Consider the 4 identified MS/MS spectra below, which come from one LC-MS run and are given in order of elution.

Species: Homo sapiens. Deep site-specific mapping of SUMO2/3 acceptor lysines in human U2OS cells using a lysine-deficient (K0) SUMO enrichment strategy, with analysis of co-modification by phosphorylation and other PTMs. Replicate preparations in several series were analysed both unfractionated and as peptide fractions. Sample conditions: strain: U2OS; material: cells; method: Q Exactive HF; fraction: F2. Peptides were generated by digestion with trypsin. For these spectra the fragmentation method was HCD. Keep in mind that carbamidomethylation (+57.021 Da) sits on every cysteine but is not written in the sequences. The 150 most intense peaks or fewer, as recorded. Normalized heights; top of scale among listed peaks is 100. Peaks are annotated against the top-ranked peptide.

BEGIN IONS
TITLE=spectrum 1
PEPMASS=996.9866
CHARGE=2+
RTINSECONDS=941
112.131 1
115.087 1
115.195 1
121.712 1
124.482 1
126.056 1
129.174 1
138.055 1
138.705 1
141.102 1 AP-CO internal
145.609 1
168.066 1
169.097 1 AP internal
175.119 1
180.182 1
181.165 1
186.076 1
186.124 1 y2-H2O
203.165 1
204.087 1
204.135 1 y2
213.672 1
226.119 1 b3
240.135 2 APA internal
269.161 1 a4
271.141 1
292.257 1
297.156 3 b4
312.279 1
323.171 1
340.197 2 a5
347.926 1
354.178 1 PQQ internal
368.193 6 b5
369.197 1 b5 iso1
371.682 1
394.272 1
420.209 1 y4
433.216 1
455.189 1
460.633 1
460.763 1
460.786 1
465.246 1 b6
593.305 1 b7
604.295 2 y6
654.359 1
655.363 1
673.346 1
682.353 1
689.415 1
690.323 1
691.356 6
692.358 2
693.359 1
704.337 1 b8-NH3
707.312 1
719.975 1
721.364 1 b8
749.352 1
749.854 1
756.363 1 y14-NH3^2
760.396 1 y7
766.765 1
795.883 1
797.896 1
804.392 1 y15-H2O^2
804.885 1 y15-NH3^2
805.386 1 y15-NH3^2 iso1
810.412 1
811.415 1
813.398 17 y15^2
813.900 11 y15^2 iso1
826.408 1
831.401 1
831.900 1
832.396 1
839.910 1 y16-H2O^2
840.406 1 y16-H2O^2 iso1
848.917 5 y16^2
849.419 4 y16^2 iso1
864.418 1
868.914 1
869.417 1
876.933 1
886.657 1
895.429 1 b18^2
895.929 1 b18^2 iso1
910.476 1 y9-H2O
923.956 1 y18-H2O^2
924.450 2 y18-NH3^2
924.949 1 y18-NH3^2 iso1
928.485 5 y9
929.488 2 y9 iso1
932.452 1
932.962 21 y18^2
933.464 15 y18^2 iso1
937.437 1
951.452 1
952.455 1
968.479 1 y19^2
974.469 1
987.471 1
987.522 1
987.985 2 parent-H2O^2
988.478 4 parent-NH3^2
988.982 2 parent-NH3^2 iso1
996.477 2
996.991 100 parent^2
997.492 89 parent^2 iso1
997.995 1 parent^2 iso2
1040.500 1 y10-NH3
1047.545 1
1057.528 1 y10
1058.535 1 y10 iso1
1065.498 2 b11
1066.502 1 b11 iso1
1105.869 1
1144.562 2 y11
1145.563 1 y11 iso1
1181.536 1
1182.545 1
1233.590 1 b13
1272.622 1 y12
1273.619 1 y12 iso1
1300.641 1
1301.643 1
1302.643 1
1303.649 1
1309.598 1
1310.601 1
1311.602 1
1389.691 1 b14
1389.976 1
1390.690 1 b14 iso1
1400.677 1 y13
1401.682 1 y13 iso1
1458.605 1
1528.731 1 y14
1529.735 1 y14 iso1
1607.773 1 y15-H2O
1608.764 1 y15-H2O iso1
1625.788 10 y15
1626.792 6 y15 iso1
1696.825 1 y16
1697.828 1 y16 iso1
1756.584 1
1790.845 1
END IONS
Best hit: GAPAAPQQQSEPARPSSEGK
ID confidence: near certain, 99%

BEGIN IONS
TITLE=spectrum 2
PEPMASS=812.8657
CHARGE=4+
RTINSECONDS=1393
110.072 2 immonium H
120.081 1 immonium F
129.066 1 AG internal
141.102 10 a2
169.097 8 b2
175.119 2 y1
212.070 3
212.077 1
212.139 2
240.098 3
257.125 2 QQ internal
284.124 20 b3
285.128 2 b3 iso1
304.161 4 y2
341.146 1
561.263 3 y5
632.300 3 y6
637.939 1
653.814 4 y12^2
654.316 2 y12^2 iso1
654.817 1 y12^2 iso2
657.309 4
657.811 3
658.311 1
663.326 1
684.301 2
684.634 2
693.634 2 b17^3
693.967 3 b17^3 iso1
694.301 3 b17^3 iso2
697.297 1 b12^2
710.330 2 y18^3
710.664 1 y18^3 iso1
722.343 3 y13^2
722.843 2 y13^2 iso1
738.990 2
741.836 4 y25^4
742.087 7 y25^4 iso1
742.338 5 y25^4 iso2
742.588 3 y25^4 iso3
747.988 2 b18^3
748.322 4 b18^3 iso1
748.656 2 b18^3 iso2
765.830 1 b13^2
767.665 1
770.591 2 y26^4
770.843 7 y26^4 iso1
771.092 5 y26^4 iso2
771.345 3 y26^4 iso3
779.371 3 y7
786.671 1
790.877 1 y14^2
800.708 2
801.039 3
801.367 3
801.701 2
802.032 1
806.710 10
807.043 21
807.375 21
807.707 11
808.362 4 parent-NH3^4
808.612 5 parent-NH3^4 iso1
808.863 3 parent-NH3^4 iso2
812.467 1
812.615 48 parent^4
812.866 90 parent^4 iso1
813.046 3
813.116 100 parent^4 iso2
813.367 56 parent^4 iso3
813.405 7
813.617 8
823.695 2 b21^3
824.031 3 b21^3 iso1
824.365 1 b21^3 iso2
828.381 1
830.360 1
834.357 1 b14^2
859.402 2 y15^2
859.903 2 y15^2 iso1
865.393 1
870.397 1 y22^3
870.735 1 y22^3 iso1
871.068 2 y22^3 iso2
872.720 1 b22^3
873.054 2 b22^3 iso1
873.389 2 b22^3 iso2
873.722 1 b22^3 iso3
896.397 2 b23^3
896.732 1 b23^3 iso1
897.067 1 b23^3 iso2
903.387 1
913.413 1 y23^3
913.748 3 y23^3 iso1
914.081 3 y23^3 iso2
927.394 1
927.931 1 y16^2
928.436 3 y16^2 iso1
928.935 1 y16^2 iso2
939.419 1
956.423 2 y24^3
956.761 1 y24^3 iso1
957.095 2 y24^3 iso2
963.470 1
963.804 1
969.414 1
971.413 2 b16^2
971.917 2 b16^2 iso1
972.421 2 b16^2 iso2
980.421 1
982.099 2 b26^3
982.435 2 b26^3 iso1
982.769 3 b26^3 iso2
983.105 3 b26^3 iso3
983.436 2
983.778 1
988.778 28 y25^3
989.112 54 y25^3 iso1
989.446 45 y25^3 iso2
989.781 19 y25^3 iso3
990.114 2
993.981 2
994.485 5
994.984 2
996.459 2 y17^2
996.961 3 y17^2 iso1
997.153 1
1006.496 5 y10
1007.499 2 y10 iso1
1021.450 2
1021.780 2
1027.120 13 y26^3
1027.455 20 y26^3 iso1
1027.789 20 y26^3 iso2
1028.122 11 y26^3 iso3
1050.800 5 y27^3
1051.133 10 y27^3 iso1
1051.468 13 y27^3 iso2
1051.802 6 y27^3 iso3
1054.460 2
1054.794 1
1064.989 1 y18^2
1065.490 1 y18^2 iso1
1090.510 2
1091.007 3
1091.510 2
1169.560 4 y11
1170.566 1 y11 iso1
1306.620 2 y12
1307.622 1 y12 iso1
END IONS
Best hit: PADPEEQQSHHHHHHHHYGGLFAGAEER with an M+1 precursor
ID confidence: very likely, 90%

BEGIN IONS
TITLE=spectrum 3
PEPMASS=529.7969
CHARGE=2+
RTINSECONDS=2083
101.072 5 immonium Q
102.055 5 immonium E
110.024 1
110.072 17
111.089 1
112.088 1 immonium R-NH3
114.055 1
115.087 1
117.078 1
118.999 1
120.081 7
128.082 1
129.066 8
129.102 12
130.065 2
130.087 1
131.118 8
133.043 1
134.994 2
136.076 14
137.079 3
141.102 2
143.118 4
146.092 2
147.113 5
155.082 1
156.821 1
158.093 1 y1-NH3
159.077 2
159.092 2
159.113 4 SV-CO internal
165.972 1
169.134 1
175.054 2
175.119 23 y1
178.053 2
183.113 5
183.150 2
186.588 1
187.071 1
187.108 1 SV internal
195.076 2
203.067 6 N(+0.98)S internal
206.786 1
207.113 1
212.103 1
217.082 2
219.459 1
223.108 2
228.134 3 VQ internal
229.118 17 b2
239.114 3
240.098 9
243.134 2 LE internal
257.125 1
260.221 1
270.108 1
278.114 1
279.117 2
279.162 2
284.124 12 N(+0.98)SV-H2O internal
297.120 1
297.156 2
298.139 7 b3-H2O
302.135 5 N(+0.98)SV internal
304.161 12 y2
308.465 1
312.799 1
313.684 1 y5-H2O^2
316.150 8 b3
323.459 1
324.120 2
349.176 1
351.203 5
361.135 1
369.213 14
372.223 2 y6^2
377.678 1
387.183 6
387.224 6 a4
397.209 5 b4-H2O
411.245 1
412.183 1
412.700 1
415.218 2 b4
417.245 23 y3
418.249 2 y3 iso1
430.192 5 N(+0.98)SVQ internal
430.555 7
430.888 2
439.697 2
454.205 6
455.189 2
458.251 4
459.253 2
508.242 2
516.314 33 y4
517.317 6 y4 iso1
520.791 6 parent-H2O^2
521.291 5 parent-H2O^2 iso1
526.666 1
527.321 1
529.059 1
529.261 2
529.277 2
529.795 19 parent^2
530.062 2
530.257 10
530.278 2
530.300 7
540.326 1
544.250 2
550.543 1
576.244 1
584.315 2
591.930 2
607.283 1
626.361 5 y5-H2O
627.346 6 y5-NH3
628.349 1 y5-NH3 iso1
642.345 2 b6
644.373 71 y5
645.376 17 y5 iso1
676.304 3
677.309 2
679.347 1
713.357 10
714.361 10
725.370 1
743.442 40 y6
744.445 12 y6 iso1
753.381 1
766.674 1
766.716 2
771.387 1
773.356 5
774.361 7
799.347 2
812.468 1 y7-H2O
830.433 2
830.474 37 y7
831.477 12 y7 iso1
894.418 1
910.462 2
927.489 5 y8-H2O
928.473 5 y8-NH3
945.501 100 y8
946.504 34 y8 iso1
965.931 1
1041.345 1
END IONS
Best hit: LN(+0.98)SVQVLER
ID confidence: near certain, 99%

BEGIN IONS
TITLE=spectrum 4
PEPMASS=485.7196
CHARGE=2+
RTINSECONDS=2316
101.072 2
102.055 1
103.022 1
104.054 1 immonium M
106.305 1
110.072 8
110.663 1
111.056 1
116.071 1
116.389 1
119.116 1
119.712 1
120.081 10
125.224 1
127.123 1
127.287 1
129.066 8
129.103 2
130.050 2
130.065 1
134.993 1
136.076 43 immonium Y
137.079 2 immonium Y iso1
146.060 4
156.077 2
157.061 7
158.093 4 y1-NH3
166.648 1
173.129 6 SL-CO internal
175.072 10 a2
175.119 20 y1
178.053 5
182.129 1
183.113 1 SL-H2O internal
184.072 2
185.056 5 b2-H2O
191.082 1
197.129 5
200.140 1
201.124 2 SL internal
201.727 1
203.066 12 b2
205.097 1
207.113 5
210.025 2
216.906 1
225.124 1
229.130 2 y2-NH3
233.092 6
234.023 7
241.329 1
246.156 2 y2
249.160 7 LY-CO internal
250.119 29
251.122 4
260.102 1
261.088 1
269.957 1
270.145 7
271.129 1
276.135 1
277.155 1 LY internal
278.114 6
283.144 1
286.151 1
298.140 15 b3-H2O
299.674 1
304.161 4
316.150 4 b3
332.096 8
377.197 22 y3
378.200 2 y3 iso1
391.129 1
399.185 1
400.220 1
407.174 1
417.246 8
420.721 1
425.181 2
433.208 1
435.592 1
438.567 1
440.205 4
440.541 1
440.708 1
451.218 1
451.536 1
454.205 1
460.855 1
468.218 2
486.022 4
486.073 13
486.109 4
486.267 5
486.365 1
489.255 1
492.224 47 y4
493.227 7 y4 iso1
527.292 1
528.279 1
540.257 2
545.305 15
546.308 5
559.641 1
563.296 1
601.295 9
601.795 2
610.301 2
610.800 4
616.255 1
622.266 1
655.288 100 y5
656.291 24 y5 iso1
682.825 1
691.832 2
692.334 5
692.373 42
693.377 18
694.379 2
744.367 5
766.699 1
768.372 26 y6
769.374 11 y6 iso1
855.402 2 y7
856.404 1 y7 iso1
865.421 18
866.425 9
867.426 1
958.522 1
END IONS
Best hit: N(+0.98)SLYDMAR
ID confidence: near certain, 99%